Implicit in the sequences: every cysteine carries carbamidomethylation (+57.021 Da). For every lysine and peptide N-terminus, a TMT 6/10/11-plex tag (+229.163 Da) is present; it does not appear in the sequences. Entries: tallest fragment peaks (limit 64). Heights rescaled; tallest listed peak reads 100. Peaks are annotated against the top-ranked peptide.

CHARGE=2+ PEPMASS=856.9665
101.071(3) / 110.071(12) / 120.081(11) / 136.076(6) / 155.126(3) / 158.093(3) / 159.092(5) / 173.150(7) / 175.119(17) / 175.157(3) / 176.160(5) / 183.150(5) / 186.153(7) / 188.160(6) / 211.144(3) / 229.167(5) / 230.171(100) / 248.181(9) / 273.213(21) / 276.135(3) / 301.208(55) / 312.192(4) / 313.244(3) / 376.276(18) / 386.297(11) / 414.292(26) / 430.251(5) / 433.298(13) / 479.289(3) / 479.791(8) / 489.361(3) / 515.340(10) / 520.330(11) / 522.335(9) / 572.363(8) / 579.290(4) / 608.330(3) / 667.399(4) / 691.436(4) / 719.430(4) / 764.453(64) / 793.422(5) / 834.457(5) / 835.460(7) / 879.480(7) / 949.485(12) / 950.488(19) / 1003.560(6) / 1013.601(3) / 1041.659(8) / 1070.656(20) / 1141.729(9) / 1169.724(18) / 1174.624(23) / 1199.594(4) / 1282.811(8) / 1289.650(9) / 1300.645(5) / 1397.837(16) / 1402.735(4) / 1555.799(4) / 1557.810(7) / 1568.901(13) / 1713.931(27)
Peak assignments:
| m/z | ion |
|---|---|
| 376.28 | y1 |
| 433.30 | y2 |
| 520.33 | y3 |
| 667.40 | y4 |
| 764.45 | y5 |
| 879.48 | y6 |
| 301.21 | b1 |
| 414.29 | b2 |
| 515.34 | b3 |
| 572.36 | b4 |
| 719.43 | b5 |
| 834.46 | b6 |
| 949.49 | b7 |
| 273.21 | a1 |
| 386.30 | a2 |
| 691.44 | a5 |
| 120.08 | imm(F) |
| 230.17 | intact tag |
Shortlist:
* AITGFDDPFSGK: very high
Formula: C73[13C]8H123N15[15N]2O23; Error: -0.1 ppm; Matched intensity: 52%; Bonds covered: 11 of 11; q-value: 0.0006; Observed mass: 1711.918 Da; Order not shown by the fragments: none

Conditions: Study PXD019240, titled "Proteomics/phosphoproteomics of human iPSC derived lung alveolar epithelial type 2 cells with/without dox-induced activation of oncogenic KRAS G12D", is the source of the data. The origin of the sample is Homo sapiens. Conditions of this sample: strain: iPSC line with NKX2-1 GFP and SFTPC tdTomato reporters; material: iPSC-derived alveolar epithelial type 2 cells; genotype: doxycycline-inducible KRAS G12D in AAVS1; extract: whole proteome; tmt mix: doxycycline vs vehicle. Proteolysis: trypsin. Acquisition was done on Q Exactive HF-X. Where isotope peaks gave a fragment's charge, it was converted to its singly charged m/z.